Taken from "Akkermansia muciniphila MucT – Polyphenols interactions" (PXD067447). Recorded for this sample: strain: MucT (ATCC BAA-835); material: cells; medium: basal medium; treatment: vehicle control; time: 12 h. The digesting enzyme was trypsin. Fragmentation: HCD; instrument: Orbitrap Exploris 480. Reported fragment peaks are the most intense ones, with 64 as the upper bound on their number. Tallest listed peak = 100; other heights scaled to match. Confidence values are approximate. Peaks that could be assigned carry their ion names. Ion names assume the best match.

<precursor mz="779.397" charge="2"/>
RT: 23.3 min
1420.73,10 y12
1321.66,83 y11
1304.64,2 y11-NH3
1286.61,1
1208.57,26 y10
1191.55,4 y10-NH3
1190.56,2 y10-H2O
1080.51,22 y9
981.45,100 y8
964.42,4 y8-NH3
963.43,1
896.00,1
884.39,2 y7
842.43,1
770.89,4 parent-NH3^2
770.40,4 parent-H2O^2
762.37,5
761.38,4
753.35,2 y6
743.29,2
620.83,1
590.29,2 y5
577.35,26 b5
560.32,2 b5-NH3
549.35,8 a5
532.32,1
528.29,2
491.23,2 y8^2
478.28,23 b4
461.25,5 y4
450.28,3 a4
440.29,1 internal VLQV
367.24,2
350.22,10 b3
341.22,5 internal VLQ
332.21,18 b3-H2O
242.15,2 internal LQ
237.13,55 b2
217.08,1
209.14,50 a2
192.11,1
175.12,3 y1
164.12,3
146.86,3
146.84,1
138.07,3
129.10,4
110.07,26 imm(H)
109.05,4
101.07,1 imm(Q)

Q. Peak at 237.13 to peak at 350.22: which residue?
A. For a gap of 113.09, the match is leucine or isoleucine (L/I), with residue mass 113.08.

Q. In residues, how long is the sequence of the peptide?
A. 13 residues long.

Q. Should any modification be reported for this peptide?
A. Modifications to report: none.

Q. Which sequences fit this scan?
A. HVLQVPMYEQASR
ID confidence: 0.99